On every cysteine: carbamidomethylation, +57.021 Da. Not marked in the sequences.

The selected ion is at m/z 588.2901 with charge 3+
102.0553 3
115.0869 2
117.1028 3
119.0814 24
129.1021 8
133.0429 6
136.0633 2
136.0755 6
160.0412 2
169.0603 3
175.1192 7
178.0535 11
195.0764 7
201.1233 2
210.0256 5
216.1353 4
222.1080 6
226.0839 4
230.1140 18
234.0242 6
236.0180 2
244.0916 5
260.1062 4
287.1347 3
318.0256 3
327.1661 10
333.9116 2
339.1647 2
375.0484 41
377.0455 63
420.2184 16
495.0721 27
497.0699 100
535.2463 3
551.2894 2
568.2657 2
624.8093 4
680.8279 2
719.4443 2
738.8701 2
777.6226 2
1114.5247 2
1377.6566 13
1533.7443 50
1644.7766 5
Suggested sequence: TQGVEITVREDDGSTR (confidence 99%)
Mods: none
Formula: C70H119N23O30
Calculated monoisotopic mass: 1761.8493 Da
Mass error: -0.5 ppm
Annotation:
102.0553 3 imm E
115.0869 2 ?
117.1028 3 ?
119.0814 24 ?
129.1021 8 ?
133.0429 6 ?
136.0633 2 ?
136.0755 6 ?
160.0412 2 ?
169.0603 3 ?
175.1192 7 y1
178.0535 11 ?
195.0764 7 ?
201.1233 2 ?
210.0256 5 ?
216.1353 4 ?
222.1080 6 ?
226.0839 4 ?
230.1140 18 b2
234.0242 6 ?
236.0180 2 ?
244.0916 5 ?
260.1062 4 ?
287.1347 3 b3
318.0256 3 ?
327.1661 10 ?
333.9116 2 ?
339.1647 2 ?
375.0484 41 ?
377.0455 63 ?
420.2184 16 y4
495.0721 27 ?
497.0699 100 ?
535.2463 3 y5
551.2894 2 ?
568.2657 2 y10++
624.8093 4 y11++
680.8279 2 y12-NH3++
719.4443 2 ?
738.8701 2 y13++
777.6226 2 ?
1114.5247 2 ?
1377.6566 13 y12
1533.7443 50 y14
1644.7766 5 y15-NH3

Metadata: The enzyme used for digestion was trypsin. The mass spectrometer used for acquisition was Orbitrap Fusion. Processing: isotope clusters collapsed and converted to charge 1; other peaks left as measured.